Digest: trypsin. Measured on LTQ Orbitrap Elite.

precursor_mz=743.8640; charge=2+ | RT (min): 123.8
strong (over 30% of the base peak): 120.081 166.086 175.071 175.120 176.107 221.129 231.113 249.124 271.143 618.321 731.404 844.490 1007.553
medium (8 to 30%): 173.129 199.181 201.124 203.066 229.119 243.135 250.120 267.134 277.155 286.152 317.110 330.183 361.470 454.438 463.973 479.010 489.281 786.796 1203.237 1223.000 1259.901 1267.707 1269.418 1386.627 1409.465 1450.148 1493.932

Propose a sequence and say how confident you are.
1) DSNYYLLESVQR, probability 0.99

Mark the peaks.
844.49,y7
731.40,y6
1007.55,y8
175.07,a2
175.12,y1
618.32,y5
489.28,y4
286.15,y2-NH3
317.11,b3
203.07,b2

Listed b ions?
b2 and b3.